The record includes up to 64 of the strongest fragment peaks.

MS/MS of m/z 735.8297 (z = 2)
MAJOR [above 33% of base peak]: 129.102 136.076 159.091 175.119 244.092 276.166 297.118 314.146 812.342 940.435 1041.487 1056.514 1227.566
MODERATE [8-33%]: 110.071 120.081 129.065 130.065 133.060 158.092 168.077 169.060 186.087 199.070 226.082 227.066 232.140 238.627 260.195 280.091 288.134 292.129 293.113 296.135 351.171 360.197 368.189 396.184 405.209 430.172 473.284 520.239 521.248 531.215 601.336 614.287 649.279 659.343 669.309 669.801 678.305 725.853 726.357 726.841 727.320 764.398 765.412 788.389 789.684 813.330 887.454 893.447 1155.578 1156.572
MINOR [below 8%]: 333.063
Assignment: DQWTKYEDETR, probability 99%
Explained intensity: 48%; Cleavages seen: 9 of 10; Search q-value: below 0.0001; Source protein: Cytochrome b-c1 complex subunit 7 (LOC103521458, A0A1S3DMZ0); Position in protein: 72-82; Taxon: Diaphorina citri
Peak assignments: {"y1+": 175.119, "y2+": 276.166, "y3+": 405.209, "y4+": 520.239, "y5+": 649.279, "y6+": 812.342, "y7+": 940.435, "y8+": 1041.487, "y8++": 521.248, "y9+": 1227.566, "y9++": 614.287, "b2+": 244.092, "b3+": 430.172, "b4+": 531.215, "y1-NH3+": 158.092, "y10-H2O++": 669.309, "y10-NH3++": 669.801, "b2-H2O+": 226.082, "b2-NH3+": 227.066, "precursor-NH3++": 727.320, "int WT": 288.134, "int YE": 293.113, "imm. Y": 136.076, "imm. W": 159.091}
Looks chimeric with: QGQVYEYQIQGR, charge 2, m/z 734.86; its peaks: b2+ 186.087, y2+ 232.140, b3+ 314.146, y3+ 360.197, y4+ 473.284, y7+ 893.447, y8+ 1056.514, y9+ 1155.578

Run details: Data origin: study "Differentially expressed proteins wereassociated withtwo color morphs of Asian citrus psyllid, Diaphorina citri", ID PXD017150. Species sampled: Diaphorina citri. Digestion: trypsin. Spectra from Q Exactive.